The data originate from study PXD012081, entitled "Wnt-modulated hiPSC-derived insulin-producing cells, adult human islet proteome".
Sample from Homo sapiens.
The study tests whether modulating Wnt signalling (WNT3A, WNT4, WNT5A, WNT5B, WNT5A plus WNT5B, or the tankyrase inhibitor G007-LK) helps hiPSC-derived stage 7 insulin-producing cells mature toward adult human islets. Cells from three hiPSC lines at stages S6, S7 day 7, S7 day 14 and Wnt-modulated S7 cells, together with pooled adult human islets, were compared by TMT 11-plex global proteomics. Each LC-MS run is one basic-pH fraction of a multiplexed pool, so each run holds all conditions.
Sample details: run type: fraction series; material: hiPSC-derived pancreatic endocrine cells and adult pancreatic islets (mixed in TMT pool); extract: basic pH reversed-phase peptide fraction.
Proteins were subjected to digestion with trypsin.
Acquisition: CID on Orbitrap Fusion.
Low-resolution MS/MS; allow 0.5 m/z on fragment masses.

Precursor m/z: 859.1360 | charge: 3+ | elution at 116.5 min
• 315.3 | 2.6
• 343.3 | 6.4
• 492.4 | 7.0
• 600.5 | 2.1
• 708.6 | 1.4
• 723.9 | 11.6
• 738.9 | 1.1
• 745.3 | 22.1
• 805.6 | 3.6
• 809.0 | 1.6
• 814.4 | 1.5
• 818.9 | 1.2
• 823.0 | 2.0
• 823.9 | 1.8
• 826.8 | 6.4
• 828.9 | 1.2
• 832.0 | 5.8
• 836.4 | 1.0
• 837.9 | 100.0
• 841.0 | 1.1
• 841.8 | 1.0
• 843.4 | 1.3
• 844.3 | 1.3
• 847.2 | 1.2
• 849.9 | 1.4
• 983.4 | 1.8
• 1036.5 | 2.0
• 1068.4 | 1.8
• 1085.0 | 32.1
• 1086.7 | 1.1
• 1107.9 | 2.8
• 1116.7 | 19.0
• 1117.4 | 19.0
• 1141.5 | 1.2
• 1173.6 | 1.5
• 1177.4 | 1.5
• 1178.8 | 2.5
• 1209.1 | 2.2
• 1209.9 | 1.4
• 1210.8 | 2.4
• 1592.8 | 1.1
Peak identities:
a1	315.3
b1	343.3
y4^2	492.4
y6^2	600.5
y15^3	745.3
y15^2	1116.7
b12	1592.8
Best candidate: [TMT6plex]-IPPSEM[Oxidation]FLSETDK[TMT6plex]YSK[TMT6plex]
Certainty: high
Formula: C108[13C]12H190N21[15N]3O35S | Intensity explained: 21% | Backbone bonds with an ion: 3 of 15 | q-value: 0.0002 | Source protein: Cysteine--tRNA ligase, cytoplasmic (CARS1, P49589) | Position in protein: 685-700 | Taxon: Homo sapiens | Neutral mass: 2574.386 Da | Order not fixed by the main ion series: P2-E10, T11-D12, K13-K16